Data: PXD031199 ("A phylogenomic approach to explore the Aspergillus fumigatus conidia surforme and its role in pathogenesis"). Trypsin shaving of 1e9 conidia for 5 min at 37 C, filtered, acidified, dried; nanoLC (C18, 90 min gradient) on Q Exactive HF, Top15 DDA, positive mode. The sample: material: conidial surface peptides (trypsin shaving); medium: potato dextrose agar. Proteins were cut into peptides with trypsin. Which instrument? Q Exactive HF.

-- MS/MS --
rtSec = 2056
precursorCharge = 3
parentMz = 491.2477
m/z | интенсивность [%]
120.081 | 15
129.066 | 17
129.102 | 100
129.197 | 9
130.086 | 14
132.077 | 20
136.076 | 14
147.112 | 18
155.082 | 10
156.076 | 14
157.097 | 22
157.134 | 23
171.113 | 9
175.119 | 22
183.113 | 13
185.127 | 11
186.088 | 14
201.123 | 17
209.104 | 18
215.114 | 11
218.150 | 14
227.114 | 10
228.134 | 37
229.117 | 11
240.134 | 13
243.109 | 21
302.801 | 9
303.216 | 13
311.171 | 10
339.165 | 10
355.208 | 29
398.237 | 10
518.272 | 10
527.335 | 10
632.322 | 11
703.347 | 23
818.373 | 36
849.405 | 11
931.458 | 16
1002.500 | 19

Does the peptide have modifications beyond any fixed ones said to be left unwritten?
No, nothing to report.

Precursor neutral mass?
With 1.00728 as the proton mass, (m/z − 1.00728) × 3 = 1470.721 Da.

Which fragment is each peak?
y1 +K	147.112
y2 +A	218.150
y3 +H	355.208
y4 +Y	518.272
y5 +N	632.322
y6 +A	703.347
y7 +D	818.373
y8 +L	931.458
y9 +A	1002.500
b3 +GGQ	243.109
y1-H2O	129.102
y1-NH3	130.086
y2-NH3	201.123
a3	215.114
int. AGV	228.134
immonium Y	136.076

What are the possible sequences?
GGQAGVALDANYHAK (secure)